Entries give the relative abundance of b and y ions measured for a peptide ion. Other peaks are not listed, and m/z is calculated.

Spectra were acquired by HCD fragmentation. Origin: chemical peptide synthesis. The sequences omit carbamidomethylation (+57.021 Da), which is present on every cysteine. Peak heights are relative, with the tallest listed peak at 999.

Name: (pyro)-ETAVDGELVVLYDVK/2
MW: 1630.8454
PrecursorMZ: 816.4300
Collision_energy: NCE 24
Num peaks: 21
147.113 100 y1
246.181 150 y2
284.124 50 b3
361.208 360 y3
383.193 719 b4
498.219 260 b5
524.271 490 y4
555.241 200 b6
637.356 779 y5
674.872 70 y12 2+
684.284 689 b7
736.424 979 y6
797.368 500 b8
835.492 689 y7
896.436 569 b9
948.576 549 y8
995.504 260 b10
1077.619 100 y9
1108.589 80 b11
1134.641 629 y10
1249.667 999 y11

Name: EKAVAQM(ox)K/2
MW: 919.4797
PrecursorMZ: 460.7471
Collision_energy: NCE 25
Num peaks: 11
147.113 70 y1
258.145 80 b2
294.148 80 y2
329.182 150 b3
396.226 230 y7 2+
422.207 90 y3
428.250 70 b4
493.244 649 y4
592.312 370 y5
663.349 999 y6
774.381 30 b7

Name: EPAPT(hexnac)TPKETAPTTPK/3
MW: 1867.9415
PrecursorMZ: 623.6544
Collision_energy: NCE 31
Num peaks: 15
147.113 80 y1
227.103 70 b2
244.166 989 y2
272.160 50 y5 2+
345.213 180 y3
486.772 90 y9 2+
543.314 999 y5
585.822 200 y11 2+
614.351 150 y6
715.398 100 y7
786.412 200 y13 2+
821.930 110 y14 2+
844.441 90 y8
1069.589 480 y10
1170.636 80 y11

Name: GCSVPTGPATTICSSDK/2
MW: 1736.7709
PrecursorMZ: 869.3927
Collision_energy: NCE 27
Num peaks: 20
218.059 120 b2
305.091 210 b3
349.172 10 y3
404.160 70 b4
436.204 20 y4
540.255 10 y10 2+
568.766 30 y11 2+
596.234 60 y5
602.260 20 b6
619.290 10 y12 2+
667.816 869 y13 2+
709.319 30 y6
717.351 70 y14 2+
810.366 40 y7
911.414 40 y8
1079.504 120 y10
1136.525 130 y11
1237.573 60 y12
1334.626 999 y13
1520.726 20 y15

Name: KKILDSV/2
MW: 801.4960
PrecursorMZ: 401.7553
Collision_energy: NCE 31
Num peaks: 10
118.086 999 y1
205.118 892 y2
257.197 119 b2
299.700 83 b5 2+
343.216 107 b6 2+
370.281 178 b3
483.365 214 b4
598.392 214 b5
674.408 190 y6
685.424 357 b6

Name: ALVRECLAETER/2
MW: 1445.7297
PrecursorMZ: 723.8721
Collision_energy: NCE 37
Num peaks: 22
175.119 999 y1
185.128 260 b2
284.197 30 b3
304.162 40 y2
365.189 30 b6 2+
405.209 180 y3
421.731 30 b7 2+
440.298 90 b4
534.252 40 y4
569.341 50 b5
582.277 30 y9 2+
605.289 130 y5
631.812 40 y10 2+
718.373 90 y6
729.371 100 b6
842.455 90 b7
878.404 180 y7
913.492 170 b8
1007.446 280 y8
1042.535 240 b9
1143.583 40 b10
1272.625 150 b11

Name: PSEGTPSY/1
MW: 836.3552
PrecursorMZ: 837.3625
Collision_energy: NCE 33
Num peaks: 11
185.092 420 b2
269.113 140 y2
314.135 200 b3
366.166 999 y3
371.156 190 b4
467.214 100 y4
472.204 350 b5
524.235 10 y5
569.257 40 b6
656.289 50 b7
740.310 10 y7

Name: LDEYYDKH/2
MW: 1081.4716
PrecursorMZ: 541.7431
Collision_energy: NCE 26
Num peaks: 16
156.077 679 y1
229.118 999 b2
284.172 340 y2
358.161 559 b3
363.166 40 y5 2+
399.199 200 y3
427.688 819 y6 2+
485.201 929 y7 2+
521.224 180 b4
562.262 589 y4
684.288 50 b5
725.325 709 y5
799.314 150 b6
854.368 829 y6
927.409 90 b7
969.395 749 y7

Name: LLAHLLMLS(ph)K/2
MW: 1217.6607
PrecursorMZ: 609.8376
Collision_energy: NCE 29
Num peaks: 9
147.113 270 y1
227.175 999 b2
298.213 170 b3
435.271 579 b4
548.355 410 b5
661.440 410 b6
792.480 350 b7
921.463 410 y7
992.500 659 y8